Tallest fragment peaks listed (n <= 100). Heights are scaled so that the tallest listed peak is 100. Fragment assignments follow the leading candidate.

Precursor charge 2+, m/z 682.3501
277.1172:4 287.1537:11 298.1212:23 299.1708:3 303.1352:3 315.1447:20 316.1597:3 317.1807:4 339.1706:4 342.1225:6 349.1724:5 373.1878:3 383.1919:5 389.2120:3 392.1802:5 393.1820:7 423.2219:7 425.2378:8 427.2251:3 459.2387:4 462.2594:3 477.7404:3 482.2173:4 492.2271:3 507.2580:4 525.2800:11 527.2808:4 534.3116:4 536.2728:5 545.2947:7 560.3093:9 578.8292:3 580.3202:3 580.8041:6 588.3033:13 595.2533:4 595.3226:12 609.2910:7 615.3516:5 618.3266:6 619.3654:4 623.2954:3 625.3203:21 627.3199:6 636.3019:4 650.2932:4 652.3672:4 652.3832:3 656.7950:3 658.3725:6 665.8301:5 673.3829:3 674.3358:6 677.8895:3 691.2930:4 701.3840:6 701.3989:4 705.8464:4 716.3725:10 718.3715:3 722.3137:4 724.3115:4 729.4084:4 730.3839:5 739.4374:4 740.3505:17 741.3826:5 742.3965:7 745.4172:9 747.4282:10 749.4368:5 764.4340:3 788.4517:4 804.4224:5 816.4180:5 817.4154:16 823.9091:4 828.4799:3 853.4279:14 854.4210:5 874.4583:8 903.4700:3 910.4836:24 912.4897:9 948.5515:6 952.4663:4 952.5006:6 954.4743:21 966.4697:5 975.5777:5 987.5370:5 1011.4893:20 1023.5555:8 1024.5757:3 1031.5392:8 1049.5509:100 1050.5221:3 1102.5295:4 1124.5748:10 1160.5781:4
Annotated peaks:
m/z 349.1724: y3+ +DSK
m/z 462.2594: y4+ +I
m/z 625.3203: y5+ +Y
m/z 740.3505: y6+ +D
m/z 853.4279: y7+ +I
m/z 427.2251: y7++
m/z 952.5006: y8+ +V
m/z 1049.5509: y9+ +P
m/z 525.2800: y9++
m/z 315.1447: b2+ +WQ
m/z 1031.5392: y9-H2O+
m/z 1160.5781: y10-NH3+
m/z 580.8041: y10-NH3++
m/z 298.1212: b2-NH3+
m/z 287.1537: a2+
m/z 392.1802: internal-IDY
m/z 425.2378: internal-PVID
m/z 588.3033: internal-PVIDY
m/z 701.3840: internal-PVIDYI
Interpretation: WQPVIDYIDSK
Reliability: almost certain
Share of listed intensity explained: 38% | Backbone bonds with an ion: 7 of 10 | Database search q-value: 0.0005 | From protein: Septin-7 (SEPTIN7, Q16181) | Position in protein: 127-137 | Species: Homo sapiens | Observed mass: 1362.686 Da | Specificity: one end was not made by the enzyme

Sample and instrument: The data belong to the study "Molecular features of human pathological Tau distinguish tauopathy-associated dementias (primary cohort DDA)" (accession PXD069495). The origin of the sample is Homo sapiens. Sample details: material: cerebral cortex; clinical group: Alzheimer disease; extract: sarkosyl-insoluble fraction. Digestion was done with trypsin. Measurements were performed with timsTOF Pro as the instrument.